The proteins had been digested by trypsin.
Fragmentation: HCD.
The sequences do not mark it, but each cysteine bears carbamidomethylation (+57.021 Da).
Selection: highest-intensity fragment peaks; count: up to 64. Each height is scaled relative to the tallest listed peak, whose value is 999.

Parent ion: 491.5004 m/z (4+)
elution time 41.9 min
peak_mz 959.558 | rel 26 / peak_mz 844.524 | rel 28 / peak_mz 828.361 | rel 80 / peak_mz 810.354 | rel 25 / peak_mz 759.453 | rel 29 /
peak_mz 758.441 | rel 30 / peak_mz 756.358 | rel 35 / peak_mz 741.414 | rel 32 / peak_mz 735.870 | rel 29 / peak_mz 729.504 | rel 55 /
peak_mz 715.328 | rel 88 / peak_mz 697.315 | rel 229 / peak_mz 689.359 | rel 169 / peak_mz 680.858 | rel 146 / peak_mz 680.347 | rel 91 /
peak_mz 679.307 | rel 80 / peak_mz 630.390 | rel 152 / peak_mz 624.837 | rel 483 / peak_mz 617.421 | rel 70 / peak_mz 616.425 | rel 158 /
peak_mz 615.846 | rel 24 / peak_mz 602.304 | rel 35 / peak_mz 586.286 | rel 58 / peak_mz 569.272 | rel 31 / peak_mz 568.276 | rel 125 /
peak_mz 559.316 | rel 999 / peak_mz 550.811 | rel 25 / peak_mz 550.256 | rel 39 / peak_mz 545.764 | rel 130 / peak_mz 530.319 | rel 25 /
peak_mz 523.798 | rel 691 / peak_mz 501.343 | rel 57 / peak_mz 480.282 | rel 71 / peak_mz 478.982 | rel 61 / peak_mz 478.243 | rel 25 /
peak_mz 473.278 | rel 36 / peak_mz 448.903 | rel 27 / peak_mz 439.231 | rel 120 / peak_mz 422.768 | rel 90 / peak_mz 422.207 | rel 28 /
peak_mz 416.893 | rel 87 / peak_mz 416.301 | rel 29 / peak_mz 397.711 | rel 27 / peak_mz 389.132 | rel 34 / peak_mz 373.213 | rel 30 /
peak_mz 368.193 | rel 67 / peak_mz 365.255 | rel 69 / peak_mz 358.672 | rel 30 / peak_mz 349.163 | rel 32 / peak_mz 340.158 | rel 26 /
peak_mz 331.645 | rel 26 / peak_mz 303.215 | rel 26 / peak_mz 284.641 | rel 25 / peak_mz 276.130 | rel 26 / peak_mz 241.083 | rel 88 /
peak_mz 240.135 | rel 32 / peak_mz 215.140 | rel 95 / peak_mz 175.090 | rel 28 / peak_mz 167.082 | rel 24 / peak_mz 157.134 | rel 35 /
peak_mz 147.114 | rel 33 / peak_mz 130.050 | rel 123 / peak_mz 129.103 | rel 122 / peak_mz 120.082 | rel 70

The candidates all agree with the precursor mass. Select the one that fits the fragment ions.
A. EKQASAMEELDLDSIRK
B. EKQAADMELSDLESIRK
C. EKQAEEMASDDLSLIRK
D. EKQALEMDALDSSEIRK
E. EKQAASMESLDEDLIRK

Which one? C, EKQAEEMASDDLSLIRK. Matches among the b and y ions: 5 for A, 3 for B, 17 for C, 4 for D and 3 for E.

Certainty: 99%
Annotation:
| m/z | ion |
|---|---|
| 147.114 | y1 |
| 303.215 | y2 |
| 416.301 | y3 |
| 729.504 | y6 |
| 365.255 | y6++ |
| 844.524 | y7 |
| 422.768 | y7++ |
| 959.558 | y8 |
| 480.282 | y8++ |
| 523.798 | y9++ |
| 559.316 | y10++ |
| 373.213 | y10+++ |
| 624.837 | y11++ |
| 416.893 | y11+++ |
| 689.359 | y12++ |
| 586.286 | b5 |
| 715.328 | b6 |
| 129.103 | y1-H2O |
| 680.347 | y12-H2O++ |
| 240.135 | b2-H2O |
| 368.193 | b3-H2O |
| 439.231 | b4-H2O |
| 568.276 | b5-H2O |
| 284.641 | b5-H2O++ |
| 697.315 | b6-H2O |
| 349.163 | b6-H2O++ |
| 828.361 | b7-H2O |
| 389.132 | internal ASDD |